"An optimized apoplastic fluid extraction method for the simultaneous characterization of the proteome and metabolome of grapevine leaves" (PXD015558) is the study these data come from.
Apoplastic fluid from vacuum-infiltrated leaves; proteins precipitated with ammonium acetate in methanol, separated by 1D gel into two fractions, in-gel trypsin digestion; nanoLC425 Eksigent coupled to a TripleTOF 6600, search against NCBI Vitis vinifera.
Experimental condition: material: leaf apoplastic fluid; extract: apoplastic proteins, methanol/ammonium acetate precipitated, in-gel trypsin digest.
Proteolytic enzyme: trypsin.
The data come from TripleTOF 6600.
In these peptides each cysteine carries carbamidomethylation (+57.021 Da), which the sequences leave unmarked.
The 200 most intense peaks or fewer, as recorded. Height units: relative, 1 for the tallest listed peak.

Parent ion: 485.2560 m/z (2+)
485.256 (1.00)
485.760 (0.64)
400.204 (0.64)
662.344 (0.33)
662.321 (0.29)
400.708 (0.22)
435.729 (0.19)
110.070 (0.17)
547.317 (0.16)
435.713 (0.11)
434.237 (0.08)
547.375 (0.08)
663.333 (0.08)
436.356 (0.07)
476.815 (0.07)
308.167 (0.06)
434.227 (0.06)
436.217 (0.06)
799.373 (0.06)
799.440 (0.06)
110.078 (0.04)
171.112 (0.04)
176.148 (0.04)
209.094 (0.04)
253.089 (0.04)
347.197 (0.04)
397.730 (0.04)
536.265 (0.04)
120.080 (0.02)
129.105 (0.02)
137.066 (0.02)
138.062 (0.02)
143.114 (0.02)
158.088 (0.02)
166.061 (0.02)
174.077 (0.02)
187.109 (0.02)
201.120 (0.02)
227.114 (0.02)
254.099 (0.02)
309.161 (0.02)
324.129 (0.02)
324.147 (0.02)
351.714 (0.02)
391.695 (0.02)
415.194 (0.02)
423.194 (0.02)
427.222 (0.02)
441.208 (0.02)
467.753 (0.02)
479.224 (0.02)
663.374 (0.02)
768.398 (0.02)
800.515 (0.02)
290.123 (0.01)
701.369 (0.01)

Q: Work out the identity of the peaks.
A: 347.197 -> y3 | 434.237 -> y4 | 547.317 -> y5 | 662.344 -> y6 | 799.373 -> y7 | 400.204 -> y7++ | 435.729 -> y8++ | 171.112 -> b2 | 308.167 -> b3 | 423.194 -> b4 | 536.265 -> b5 | 158.088 -> y1-NH3 | 391.695 -> y7-NH3++ | 427.222 -> y8-NH3++ | 143.114 -> a2 | 485.256 -> precursor++ | 201.120 -> internal IS | 253.089 -> internal HD | 324.129 -> internal AHD | 110.070 -> H immonium | 400.708 -> y7++ M+1 | 485.760 -> precursor++ M+1

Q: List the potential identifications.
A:
1) VAHDISTAR	90%

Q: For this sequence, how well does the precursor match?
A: Against the calculated m/z of 485.2592, the error is -6.7 ppm.

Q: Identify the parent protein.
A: Aspartyl protease family protein (VvCHDp000181_6, A0A438HRU0), residues 452 to 460 (shared; other genes: 3).

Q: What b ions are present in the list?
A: b2, b3, b4 and b5.

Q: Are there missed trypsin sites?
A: Missed sites: 0.